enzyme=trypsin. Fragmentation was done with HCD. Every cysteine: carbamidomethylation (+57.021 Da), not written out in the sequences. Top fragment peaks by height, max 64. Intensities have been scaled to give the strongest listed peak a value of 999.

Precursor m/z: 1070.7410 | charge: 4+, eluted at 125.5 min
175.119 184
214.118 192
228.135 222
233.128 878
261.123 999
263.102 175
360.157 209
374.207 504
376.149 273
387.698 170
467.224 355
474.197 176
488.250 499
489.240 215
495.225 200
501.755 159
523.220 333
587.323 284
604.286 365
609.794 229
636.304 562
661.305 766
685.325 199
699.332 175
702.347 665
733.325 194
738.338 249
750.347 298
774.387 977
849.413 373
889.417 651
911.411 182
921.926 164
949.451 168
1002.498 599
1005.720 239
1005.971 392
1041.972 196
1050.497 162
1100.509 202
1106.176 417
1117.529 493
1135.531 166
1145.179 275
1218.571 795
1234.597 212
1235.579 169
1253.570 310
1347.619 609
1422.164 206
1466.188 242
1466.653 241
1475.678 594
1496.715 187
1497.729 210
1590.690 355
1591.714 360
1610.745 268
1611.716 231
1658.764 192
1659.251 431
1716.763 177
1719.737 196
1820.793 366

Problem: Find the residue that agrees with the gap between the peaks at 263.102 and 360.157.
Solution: For a gap of 97.055, the match is proline (P), with residue mass 97.053.

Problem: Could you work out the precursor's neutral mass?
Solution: 4278.935 Da = 4 × (m/z − 1.00728).

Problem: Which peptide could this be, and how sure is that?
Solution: {"FDPYLNVDPGTMSPLQHGEVYVTEDGAETDLDLGHYER": "confident, 99%"}

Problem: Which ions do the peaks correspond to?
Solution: [(175.12, "y(1)"), (214.12, "internal NV"), (228.14, "internal LN"), (233.13, "internal PY-CO"), (261.12, "internal PY"), (263.10, "b(2)"), (360.16, "b(3)"), (374.21, "internal PYL"), (376.15, "internal DPY"), (387.70, "y(6)²⁺"), (467.22, "y(3)"), (488.25, "internal PYLN"), (495.23, "a(4)"), (501.76, "y(8)²⁺"), (523.22, "b(4)"), (587.32, "internal PYLNV"), (604.29, "y(4)"), (609.79, "y(10)²⁺"), (636.30, "b(5)"), (661.31, "y(5)"), (702.35, "internal PYLNVD"), (733.33, "b(6)-NH3"), (738.34, "y(13)²⁺"), (750.35, "b(6)"), (774.39, "y(6)"), (849.41, "b(7)"), (889.42, "y(7)"), (1002.50, "y(8)"), (1041.97, "y(18)²⁺"), (1100.51, "b(10)-H2O"), (1106.18, "y(30)³⁺"), (1117.53, "y(9)"), (1218.57, "y(10)"), (1347.62, "y(11)"), (1422.16, "y(25)²⁺"), (1475.68, "y(13)"), (1590.69, "y(14)"), (1658.76, "y(30)²⁺"), (1719.74, "y(15)"), (1820.79, "y(16)")]

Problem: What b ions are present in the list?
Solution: b2, b3, b4, b5, b6 and b7.

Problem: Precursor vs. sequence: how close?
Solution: m/z (calc) = 1070.7405; error = +0.5 ppm.

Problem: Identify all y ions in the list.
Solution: y1, y3, y4, y5, y6, y7, y8, y9, y10, y11, y13, y14, y15, y16, y18, y25 and y30.

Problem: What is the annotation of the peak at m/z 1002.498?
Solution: m/z 1002.498, ion y(8), the last 8 residues (LDLGHYER), charge 1+.